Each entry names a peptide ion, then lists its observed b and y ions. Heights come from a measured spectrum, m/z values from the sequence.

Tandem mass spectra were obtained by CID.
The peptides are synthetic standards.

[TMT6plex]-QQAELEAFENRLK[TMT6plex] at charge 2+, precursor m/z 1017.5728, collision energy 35
1676.917 <8> = y12
1658.870 <4> = b12
1548.858 <7> = y11
1545.786 <4> = b11
1477.821 <6> = y10
1389.685 <3> = b10
1348.779 <16> = y9
1275.642 <13> = b9
1235.695 <12> = y8
1146.599 <6> = b8
1106.652 <28> = y7
1035.615 <13> = y6
999.531 <100> = b7
928.494 <35> = b6
888.546 <11> = y5
838.962 <12> = y12++
829.939 <5> = b12++
799.451 <18> = b5
774.933 <7> = y11++
773.397 <17> = b11++
759.504 <36> = y4
739.414 <2> = y10++
686.367 <30> = b4
674.893 <5> = y9++
645.461 <4> = y3
618.351 <3> = y8++
557.324 <10> = b3
553.830 <2> = y7++
518.311 <2> = y6++
489.360 <4> = y2
486.287 <11> = b2
376.276 <12> = y1
358.229 <10> = b1

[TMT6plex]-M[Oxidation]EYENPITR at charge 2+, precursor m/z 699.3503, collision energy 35
1021.495 <50> = y8
912.397 <50> = b5
892.452 <50> = y7
798.354 <50> = b4
669.312 <50> = b3
600.346 <100> = y5

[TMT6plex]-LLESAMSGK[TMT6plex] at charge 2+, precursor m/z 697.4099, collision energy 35
1051.566 <77> = y8
1018.544 <8> = b8
961.523 <19> = b7
938.481 <65> = y7
874.491 <34> = b6
809.439 <100> = y6
743.450 <37> = b5
722.407 <35> = y5
672.413 <34> = b4
651.370 <52> = y4
585.381 <80> = b3
520.329 <50> = y3
456.338 <41> = b2
433.297 <29> = y2
376.276 <19> = y1
361.707 <1> = y5++
343.254 <53> = b1

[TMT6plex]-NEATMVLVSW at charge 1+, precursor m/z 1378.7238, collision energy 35
1174.634 <38> = b9
1087.602 <100> = b8
988.534 <84> = b7
875.449 <59> = b6
776.381 <25> = b5
645.341 <10> = b4
544.293 <5> = b3
473.256 <4> = b2

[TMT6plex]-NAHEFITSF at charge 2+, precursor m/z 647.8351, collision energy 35
1042.552 <3> = b7
941.504 <40> = b6
880.420 <1> = y7
828.420 <21> = b5
681.352 <20> = b4
614.318 <5> = y5
565.296 <37> = b8++
552.309 <15> = b3
521.780 <53> = b7++
471.256 <91> = b6++
467.250 <3> = y4
415.250 <100> = b2
414.714 <3> = b5++
354.166 <8> = y3
344.213 <3> = b1
341.180 <31> = b4++
253.118 <4> = y2

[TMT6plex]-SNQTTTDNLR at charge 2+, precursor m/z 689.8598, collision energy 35
1204.601 <12> = b9
1091.517 <12> = b8
1062.517 <10> = y9
977.474 <100> = b7
948.474 <5> = y8
862.447 <6> = b6
820.416 <10> = y7
761.399 <11> = b5
719.368 <9> = y6
660.351 <14> = b4
618.321 <6> = y5
559.304 <12> = b3
531.762 <6> = y9++
517.273 <3> = y4
431.245 <5> = b2
402.246 <75> = y3
360.188 <3> = y6++
317.202 <4> = b1
288.203 <3> = y2

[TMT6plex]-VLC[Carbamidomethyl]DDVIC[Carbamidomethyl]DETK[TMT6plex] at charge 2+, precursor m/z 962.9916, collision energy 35
1596.745 <26> = y11
1549.708 <7> = b11
1483.661 <18> = y10
1448.660 <17> = b10
1323.630 <17> = y9
1319.617 <65> = b9
1208.603 <53> = y8
1204.590 <6> = b8
1093.576 <66> = y7
1044.560 <30> = b7
994.508 <32> = y6
931.476 <42> = b6
881.424 <41> = y5
832.407 <100> = b5
798.876 <3> = y11++
742.334 <1> = y10++
721.393 <15> = y4
717.380 <64> = b4
606.366 <66> = y3
604.805 <1> = y8++
602.353 <10> = b3
477.323 <25> = y2
442.323 <16> = b2
376.276 <19> = y1
329.239 <24> = b1

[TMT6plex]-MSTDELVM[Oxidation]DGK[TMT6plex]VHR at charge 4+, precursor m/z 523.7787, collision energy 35
906.444 <20> = b6
890.965 <10> = b12++
793.360 <38> = b5
772.409 <8> = y11++
714.895 <8> = y10++
664.317 <18> = b4
650.374 <23> = y9++
639.999 <10> = b13+++
593.832 <75> = y8++
549.290 <8> = b3
544.298 <100> = y7++
515.275 <10> = y11+++
476.933 <8> = y10+++
470.780 <20> = y6++
448.243 <3> = b2
433.918 <18> = y9+++
413.266 <38> = y5++
396.224 <18> = y8+++
363.201 <8> = y7+++
361.211 <3> = b1
312.178 <5> = y2
275.847 <3> = y5+++
175.119 <8> = y1

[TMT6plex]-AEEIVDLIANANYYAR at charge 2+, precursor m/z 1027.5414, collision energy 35
1879.964 <7> = b15
1808.927 <1> = b14
1753.875 <7> = y15
1645.864 <3> = b13
1624.833 <9> = y14
1495.790 <17> = y13
1482.800 <3> = b12
1382.706 <25> = y12
1368.757 <7> = b11
1297.720 <6> = b10
1283.638 <32> = y11
1183.677 <17> = b9
1168.611 <80> = y10
1112.640 <28> = b8
1055.527 <20> = y9
999.556 <54> = b7
942.443 <39> = y8
886.472 <100> = b6
877.441 <3> = y15++
871.406 <36> = y7
771.445 <25> = b5
757.363 <10> = y6
748.399 <3> = y13++
691.857 <1> = y12++
686.326 <14> = y5
672.377 <29> = b4
642.323 <1> = y11++
584.809 <3> = y10++
572.283 <6> = y4
559.292 <45> = b3
528.267 <3> = y9++
471.725 <3> = y8++
430.250 <13> = b2
409.219 <3> = y3
301.207 <4> = b1

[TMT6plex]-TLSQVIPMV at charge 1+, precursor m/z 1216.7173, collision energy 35
1099.638 <14> = b8
968.598 <3> = b7
871.545 <100> = b6
758.461 <77> = b5
659.393 <36> = b4
531.334 <6> = b3
444.302 <3> = b2

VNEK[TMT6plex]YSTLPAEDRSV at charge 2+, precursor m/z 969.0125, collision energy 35
1594.864 <1> = y12
1576.806 <17> = b12
1461.779 <10> = b11
1237.606 <8> = y11
1164.646 <45> = b8
1074.543 <10> = y10
1051.562 <7> = b7
987.511 <8> = y9
950.514 <100> = b6
919.478 <93> = y14++
910.473 <24> = b14++
886.463 <8> = y8
866.957 <21> = b13++
863.482 <6> = b5
862.457 <20> = y13++
797.936 <32> = y12++
788.906 <4> = b12++
773.379 <38> = y7
731.393 <6> = b11++
700.419 <21> = b4
676.326 <1> = y6
666.872 <4> = b10++
582.827 <6> = b8++
526.285 <3> = b7++
476.246 <18> = y4
443.735 <1> = y8++
387.193 <10> = y7++
361.219 <11> = y3
343.161 <6> = b3

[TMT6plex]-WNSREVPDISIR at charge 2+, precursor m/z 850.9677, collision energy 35
1526.816 <8> = b11
1326.700 <2> = b9
1213.616 <100> = b8
1171.643 <2> = y10
1001.537 <6> = b6
928.510 <4> = y8
902.468 <4> = b5
799.467 <21> = y7
773.426 <21> = b4
763.912 <6> = b11++
707.370 <8> = b10++
700.399 <7> = y6
663.854 <2> = b9++
643.347 <1> = y11++
607.312 <10> = b8++
603.346 <1> = y5
586.325 <2> = y10++
542.809 <1> = y9++
488.319 <83> = y4
416.250 <2> = b1
375.235 <2> = y3

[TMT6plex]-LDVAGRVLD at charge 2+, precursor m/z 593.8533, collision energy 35
940.578 <2> = b7
844.452 <26> = y8
841.509 <2> = b6
729.425 <74> = y7
685.408 <8> = b5
630.357 <10> = y6
628.387 <16> = b4
559.320 <8> = y5
557.350 <19> = b3
527.335 <100> = b8++
502.298 <5> = y4
470.793 <52> = b7++
458.281 <82> = b2
422.730 <1> = y8++
421.258 <48> = b6++
346.197 <1> = y3
343.254 <13> = b1
315.682 <6> = y6++
247.129 <4> = y2

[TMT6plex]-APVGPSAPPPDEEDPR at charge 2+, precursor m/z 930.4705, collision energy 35
1685.822 <1> = b15
1588.769 <100> = b14
1559.734 <12> = y15
1473.742 <4> = b13
1363.612 <5> = y13
1344.700 <3> = b12
1306.591 <5> = y12
1215.657 <19> = b11
1122.506 <5> = y10
1100.630 <1> = b10
1051.469 <37> = y9
954.416 <4> = y8
906.525 <4> = b8
857.364 <3> = y7
809.472 <50> = b7
780.370 <26> = y15++
760.311 <2> = y6
738.435 <10> = b6
731.844 <3> = y14++
682.310 <1> = y13++
651.403 <1> = b5
645.284 <20> = y5
605.273 <2> = y11++
554.350 <12> = b4
526.238 <3> = y9++
516.241 <2> = y4
497.328 <9> = b3
387.199 <1> = y3
301.207 <9> = b1
272.172 <45> = y2